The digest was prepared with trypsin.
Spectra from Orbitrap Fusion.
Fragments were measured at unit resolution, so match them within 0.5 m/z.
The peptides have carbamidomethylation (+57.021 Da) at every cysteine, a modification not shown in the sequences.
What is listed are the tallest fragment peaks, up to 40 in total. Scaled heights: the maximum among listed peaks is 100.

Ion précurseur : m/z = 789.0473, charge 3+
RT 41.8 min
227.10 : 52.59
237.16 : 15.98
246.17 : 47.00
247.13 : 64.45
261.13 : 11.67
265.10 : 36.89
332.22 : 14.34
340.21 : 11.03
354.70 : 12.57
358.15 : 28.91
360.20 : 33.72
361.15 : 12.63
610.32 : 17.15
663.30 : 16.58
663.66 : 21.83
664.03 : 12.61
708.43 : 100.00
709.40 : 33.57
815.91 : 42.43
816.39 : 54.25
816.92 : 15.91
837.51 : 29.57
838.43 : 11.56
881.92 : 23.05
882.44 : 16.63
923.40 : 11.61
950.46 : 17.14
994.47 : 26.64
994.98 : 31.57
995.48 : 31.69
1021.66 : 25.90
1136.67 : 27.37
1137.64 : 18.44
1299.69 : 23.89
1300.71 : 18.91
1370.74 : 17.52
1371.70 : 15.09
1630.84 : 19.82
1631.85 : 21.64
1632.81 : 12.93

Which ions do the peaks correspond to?
237.16 (a2), 246.17 (y2), 247.13 (b2-H2O), 265.10 (b2), 354.70 (y6²⁺), 360.20 (b3-H2O), 663.66 (y17³⁺ or b11-H2O²⁺), 708.43 (y6), 709.40 (y6 isotope), 816.39 (y14²⁺), 837.51 (y7), 838.43 (y7 isotope), 881.92 (y15²⁺), 950.46 (y8), 994.47 (y17²⁺), 995.48 (b8), 1021.66 (y9), 1136.67 (y10), 1137.64 (y10 isotope), 1299.69 (y11), 1300.71 (y11 isotope), 1370.74 (y12), 1371.70 (y12 isotope), 1630.84 (y14), 1631.85 (y14 isotope)

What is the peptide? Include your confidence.
YTLPEMPYAYDALEPHIDAR
Match probability: 0.99

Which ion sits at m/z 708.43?
m/z: 708.43 | Ion: y6 | Description: the last 6 residues (PHIDAR), charge 1+

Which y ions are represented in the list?
y2, y6, y7, y8, y9, y10, y11, y12, y14, y15 and y17.

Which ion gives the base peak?
m/z 708.43, ion y6, the last 6 residues (PHIDAR), charge 1+.